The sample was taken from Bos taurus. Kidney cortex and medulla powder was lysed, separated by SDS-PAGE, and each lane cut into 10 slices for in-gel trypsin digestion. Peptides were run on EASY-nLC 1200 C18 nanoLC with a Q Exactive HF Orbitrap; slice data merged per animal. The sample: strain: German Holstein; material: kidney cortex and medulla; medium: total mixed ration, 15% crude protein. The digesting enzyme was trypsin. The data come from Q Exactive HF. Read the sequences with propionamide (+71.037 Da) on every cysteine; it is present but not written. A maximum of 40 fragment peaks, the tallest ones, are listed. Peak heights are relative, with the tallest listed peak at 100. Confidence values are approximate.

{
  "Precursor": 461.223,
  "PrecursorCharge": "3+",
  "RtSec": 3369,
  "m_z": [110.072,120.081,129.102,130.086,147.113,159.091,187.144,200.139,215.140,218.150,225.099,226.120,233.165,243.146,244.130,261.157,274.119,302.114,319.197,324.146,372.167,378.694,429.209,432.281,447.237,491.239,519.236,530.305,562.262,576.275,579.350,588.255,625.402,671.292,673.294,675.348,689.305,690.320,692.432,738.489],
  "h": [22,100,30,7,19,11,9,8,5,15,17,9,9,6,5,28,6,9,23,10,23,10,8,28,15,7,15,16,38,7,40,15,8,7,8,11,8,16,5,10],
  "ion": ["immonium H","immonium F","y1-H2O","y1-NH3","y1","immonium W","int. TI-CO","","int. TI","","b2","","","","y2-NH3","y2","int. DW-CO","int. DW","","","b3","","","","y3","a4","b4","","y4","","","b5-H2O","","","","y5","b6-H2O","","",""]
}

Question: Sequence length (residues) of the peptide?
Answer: It has 11 residues.

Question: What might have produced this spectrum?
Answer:
1. HSFFSTIDWNK (confidence 0.99)
Apparently also in the isolation window: NKDAFNIFLTAK [z=3] - y2 218.15, b2 243.15, y3 319.20, b4 429.21, y4 432.28, b5 576.28, y5 579.35, b6 690.32, y6 692.43